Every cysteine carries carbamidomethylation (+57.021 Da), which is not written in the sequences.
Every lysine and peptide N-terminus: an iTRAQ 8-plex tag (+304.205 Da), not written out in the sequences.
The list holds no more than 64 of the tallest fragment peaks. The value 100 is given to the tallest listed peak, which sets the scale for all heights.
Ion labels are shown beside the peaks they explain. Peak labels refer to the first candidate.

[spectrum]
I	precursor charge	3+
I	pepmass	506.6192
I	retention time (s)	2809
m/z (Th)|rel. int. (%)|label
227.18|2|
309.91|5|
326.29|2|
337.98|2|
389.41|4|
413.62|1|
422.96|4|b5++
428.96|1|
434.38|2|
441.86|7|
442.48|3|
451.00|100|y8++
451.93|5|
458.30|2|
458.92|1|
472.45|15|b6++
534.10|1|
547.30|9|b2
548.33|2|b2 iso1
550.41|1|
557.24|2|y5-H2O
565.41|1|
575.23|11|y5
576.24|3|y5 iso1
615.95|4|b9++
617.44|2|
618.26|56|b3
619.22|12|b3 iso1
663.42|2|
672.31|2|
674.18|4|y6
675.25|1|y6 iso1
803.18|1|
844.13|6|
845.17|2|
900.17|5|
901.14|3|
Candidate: ELAPEVADTLR
Assignment confidence: confident
PTMs: only the fixed ones
Monoisotopic mass: 1516.8404 Da
Intensity explained: 78%
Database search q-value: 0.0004

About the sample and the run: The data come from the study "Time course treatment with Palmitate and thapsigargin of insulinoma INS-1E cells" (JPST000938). The sample was taken from Rattus rattus. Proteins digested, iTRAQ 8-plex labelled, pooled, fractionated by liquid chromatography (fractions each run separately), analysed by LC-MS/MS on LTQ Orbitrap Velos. Sample conditions: material: INS-1E insulinoma cells; strain: INS-1E. Proteolysis: trypsin. Acquisition: CID on LTQ Orbitrap Velos. MS2 resolution: low (0.5 m/z tolerance).